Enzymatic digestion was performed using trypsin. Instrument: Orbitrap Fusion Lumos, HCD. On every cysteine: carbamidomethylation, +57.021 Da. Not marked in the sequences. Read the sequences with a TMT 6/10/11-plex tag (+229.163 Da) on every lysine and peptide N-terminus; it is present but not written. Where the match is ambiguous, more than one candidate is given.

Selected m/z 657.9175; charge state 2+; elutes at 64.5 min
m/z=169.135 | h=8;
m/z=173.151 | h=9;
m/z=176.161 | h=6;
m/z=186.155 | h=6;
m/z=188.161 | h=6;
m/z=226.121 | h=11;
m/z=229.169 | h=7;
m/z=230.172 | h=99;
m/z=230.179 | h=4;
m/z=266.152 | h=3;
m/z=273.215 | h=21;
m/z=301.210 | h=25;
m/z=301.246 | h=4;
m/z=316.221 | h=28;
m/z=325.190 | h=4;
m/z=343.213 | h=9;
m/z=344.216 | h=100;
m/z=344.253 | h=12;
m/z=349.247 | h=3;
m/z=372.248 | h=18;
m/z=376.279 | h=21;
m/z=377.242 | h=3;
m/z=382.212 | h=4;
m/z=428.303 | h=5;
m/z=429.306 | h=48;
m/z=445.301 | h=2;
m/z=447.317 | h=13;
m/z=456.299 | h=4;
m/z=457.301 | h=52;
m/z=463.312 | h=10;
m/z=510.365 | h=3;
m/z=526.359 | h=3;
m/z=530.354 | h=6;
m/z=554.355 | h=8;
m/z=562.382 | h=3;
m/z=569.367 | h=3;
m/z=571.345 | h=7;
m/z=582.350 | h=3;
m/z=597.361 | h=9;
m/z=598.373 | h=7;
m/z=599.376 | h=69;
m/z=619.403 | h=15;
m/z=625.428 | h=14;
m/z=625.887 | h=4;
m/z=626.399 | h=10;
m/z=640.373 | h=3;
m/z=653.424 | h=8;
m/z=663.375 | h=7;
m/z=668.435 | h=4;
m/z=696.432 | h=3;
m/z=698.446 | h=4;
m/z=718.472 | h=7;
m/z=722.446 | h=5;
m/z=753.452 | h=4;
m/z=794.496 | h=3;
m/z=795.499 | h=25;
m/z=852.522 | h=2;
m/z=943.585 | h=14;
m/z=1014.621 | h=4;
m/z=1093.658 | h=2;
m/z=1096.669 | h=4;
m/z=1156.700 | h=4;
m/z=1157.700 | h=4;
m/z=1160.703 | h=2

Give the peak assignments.
376.279 → y1
463.312 → y2
562.382 → y3
619.403 → y4
718.472 → y5
943.585 → y7
1014.621 → y8
301.210 → b1
372.248 → b2
597.361 → b4
696.432 → b5
753.452 → b6
852.522 → b7
445.301 → y2-18
273.215 → a1
344.253 → a2
569.367 → a4
668.435 → a5
325.190 → int(PQV)
382.212 → int(PQVG)
230.172 → intact tag

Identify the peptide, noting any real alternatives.
AAPQVGVSK
P(correct): 0.99

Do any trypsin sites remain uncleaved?
The peptide contains none.

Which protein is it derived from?
Peptide deformylase (def, B8FS81), residues 48 to 56.

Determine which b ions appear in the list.
b1, b2, b4, b5, b6 and b7.